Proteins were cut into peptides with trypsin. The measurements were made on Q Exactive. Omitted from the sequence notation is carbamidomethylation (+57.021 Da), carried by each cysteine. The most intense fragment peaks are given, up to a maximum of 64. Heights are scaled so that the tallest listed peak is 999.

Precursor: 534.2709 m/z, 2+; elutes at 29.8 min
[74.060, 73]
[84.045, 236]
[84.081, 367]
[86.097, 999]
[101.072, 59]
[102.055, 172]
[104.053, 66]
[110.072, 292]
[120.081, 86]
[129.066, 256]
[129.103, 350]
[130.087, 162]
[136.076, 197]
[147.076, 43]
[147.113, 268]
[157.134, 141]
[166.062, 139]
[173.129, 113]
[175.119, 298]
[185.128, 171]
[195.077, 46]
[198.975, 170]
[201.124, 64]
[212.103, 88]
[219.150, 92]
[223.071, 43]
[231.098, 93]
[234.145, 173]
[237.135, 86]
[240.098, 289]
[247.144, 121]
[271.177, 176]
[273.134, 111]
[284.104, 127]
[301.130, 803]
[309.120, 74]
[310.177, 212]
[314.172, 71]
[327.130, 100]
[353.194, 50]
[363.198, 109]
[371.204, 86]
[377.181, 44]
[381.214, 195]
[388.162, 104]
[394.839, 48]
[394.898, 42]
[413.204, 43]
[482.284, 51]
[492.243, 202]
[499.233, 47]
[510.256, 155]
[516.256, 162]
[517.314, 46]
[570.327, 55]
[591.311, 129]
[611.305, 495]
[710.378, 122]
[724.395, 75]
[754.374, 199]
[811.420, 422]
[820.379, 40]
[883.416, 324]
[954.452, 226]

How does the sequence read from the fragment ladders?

The uncharged mass of the precursor at m/z 534.2709 (2+) is 1066.527 Da.

y series from the C-terminal end, starting value H2O + H+ (19.018):
y1 175.119: +156.101 = R
y3 363.198: +188.079 = a gap that may be G + M, or S + T (this step gives no order)
y4 492.243: +129.045 = E
y5 591.311: +99.068 = V
y6 754.374: +163.063 = Y
y7 883.416: +129.042 = E
y8 954.452: +71.036 = A
How far from the last y ion to MH+? 113.08 = L/I

From a start of one proton (1.007), the b ions read from the N-terminal end:
b2 185.128: +184.121 = a gap that may be A + L/I (this step gives no order)
b3 314.172: +129.044 = E

From these steps alone: LAEYVE<gap 188.079>R. L = Leu or Ile.

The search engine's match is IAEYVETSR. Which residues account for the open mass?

- TS: calculated 188.080, observed 188.079
Whole peptide: calculated 1066.529 Da, measured 1066.527.

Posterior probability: 0.99
Explained peaks: y1 = 175.119, y3 = 363.198, y4 = 492.243, y5 = 591.311, y6 = 754.374, y7 = 883.416, y8 = 954.452, b2 = 185.128, b3 = 314.172, a2 = 157.134, imm(T) = 74.060, imm(E-H2O) = 84.045, imm(L/I) = 86.097, imm(E) = 102.055, imm(Y) = 136.076
Probably co-isolated: EQSLTEAYK, charge 2, m/z 534.76; its peaks: y1 = 147.113, y2 = 310.177, y3 = 381.214, y4 = 510.256, y5 = 611.305, y7 = 811.420